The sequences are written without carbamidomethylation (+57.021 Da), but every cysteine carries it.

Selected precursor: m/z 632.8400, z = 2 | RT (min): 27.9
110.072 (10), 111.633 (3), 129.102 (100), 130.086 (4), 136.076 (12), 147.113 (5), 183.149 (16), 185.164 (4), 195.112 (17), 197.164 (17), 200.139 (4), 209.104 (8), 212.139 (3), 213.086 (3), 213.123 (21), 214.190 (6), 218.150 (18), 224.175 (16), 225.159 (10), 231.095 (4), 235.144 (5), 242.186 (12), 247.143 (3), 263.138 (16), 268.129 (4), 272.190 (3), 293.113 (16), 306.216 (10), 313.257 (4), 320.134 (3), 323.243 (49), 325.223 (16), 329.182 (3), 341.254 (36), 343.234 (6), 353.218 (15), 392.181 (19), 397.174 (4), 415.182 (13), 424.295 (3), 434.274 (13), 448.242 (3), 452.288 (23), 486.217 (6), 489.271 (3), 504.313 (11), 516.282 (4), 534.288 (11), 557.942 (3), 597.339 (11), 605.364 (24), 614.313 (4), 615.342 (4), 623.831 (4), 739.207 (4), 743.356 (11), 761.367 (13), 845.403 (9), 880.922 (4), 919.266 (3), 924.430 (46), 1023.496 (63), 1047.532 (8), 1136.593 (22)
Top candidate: KLVYEPSTQ(deam)AK [99%]
Mods: deamidation on Q9; Mass error: -4.4 ppm; Protein's organism: Homo sapiens; Order not shown by the fragments: E5-S7, T8-Q9
What each peak is:
147.113  y1
218.150  y2
448.242  y4
761.367  y7
924.430  y8
1023.496  y9
1136.593  y10
242.186  b2
341.254  b3
504.313  b4
1047.532  b9
129.102  y1-18
130.086  y1-17
200.139  y2-18
329.182  y3-18
614.313  y6-18
743.356  y7-18
224.175  b2-18
225.159  b2-17
323.243  b3-18
615.342  b5-18
214.190  a2
313.257  a3
623.831  p-18^2
213.086  internal TQ(deam)-18
231.095  internal TQ(deam)
235.144  internal VY-28
263.138  internal VY
293.113  internal YE
392.181  internal VYE
415.182  internal EPST
486.217  internal PSTQ(deam)A
136.076  imm(Y)

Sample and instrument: The sample derives from Homo sapiens. The proteins had been digested by trypsin. The spectra were recorded with HCD fragmentation.